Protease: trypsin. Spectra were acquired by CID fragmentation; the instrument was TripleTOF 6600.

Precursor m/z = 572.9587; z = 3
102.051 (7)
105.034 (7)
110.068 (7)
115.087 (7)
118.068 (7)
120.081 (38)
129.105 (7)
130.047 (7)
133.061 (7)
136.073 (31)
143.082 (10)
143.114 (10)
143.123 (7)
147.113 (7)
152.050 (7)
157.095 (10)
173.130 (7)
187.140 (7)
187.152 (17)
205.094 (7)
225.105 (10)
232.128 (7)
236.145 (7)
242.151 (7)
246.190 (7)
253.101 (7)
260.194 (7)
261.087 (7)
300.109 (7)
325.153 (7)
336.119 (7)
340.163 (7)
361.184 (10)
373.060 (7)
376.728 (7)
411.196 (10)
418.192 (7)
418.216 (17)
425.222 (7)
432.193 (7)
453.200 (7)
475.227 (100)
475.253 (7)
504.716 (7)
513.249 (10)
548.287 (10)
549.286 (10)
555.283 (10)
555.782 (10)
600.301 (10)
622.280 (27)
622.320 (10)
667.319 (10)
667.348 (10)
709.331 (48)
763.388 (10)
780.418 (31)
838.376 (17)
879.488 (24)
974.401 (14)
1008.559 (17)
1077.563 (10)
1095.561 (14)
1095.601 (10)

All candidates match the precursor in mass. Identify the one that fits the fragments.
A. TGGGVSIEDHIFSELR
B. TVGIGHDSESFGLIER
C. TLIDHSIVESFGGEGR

Which one? C, TLIDHSIVESFGGEGR. The matched b and y ions number 0 for A, 0 for B and 12 for C.

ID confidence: near certain
Peak annotations:
361.184 → y3 +EGR
418.216 → y4 +G
475.227 → y5 +G
622.280 → y6 +F
709.331 → y7 +S
838.376 → y8 +E
667.348 → b6
780.418 → b7 +I
879.488 → b8 +V
1008.559 → b9 +E
1095.561 → b10 +S
548.287 → b10++
425.222 → b4-H2O
1077.563 → b10-H2O
187.140 → a2
205.094 → FG internal
120.081 → immonium F